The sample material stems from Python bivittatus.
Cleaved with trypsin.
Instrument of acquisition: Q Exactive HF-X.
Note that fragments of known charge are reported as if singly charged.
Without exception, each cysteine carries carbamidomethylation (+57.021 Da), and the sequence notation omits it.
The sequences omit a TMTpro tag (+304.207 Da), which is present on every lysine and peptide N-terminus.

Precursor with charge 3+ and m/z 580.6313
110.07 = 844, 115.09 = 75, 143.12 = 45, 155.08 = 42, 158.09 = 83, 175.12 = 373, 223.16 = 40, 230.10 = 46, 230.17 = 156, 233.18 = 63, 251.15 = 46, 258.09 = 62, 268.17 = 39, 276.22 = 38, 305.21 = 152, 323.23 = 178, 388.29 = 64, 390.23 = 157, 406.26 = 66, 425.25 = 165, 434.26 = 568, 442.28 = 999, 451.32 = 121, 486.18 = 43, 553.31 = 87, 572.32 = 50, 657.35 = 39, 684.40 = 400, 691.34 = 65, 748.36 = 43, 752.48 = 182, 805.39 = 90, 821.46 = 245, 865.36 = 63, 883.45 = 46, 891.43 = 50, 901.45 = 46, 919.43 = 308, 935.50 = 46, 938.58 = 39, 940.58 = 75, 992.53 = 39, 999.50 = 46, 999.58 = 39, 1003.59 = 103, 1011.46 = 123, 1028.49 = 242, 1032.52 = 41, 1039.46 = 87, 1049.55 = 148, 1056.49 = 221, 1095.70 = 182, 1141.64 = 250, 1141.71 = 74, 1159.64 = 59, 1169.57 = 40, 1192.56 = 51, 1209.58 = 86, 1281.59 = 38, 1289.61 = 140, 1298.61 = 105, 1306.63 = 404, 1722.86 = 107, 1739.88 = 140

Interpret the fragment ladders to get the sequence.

The precursor has m/z 580.6313 and charge 3+, which gives a neutral mass of 1738.872 Da.

The y series is read from the C-terminus and starts from water plus a proton (19.018):
y1 175.12: +156.10 = R
y? 442.28: +267.16 = an open gap
y? 684.40: +242.12 = tentatively E + L/I, or N + Q, order unknown
y? 821.46: +137.06 = H
y? 935.50: +114.04 = N
y? 992.53: +57.03 = G
y? 1049.55: +57.02 = G
y? 1209.58: +160.03 = C(+57.02)
y? 1306.63: +97.05 = P
Delta mass, final y ion to intact peptide (MH+): 433.25 = E with the terminal +304.21

b ladder as read from the N-terminus, with a proton (1.007) as the base:
b1 434.26: +433.25 = E with the terminal +304.21
b3 691.34: +257.08 = tentatively C(+57.02) + P, order unknown
b4 748.36: +57.02 = G
b5 805.39: +57.03 = G
b6 919.43: +114.04 = N
b7 1056.49: +137.06 = H
b8 1169.57: +113.08 = L/I
b9 1298.61: +129.04 = E

Together the steps give EPCGGNHLE[267.16 Da]R, with each open stretch written as its mass. Any L could be I.

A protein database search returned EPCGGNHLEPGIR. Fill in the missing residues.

PGI weighs 267.158, for the gap of 267.16.
The whole peptide comes to 1738.875 Da, against 1738.872 measured.

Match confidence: 99%
Peak labels:
y4 442.28
H immonium 110.07
b1 434.26
y12 1306.63
y6 684.40
y1 175.12
b6 919.43
y7 821.46
a7 1028.49
b7 1056.49
y4-NH3 425.25
intact tag 305.21
y10 1049.55
y12-NH3 1289.61
precursor 1739.88
b9 1298.61
b5 805.39
b7-NH3 1039.46
y5-H2O 553.31
y11 1209.58
y1-NH3 158.09
a1 406.26
b3 691.34
internal PC 258.09
y11-NH3 1192.56
a6 891.43
internal HL 251.15
internal PC-CO 230.10
y8 935.50
b4 748.36
internal PCGGN 486.18
internal PG 155.08
y10-NH3 1032.52
b8 1169.57
internal HL-CO 223.16
y9 992.53
internal PGI 268.17
b9-NH3 1281.59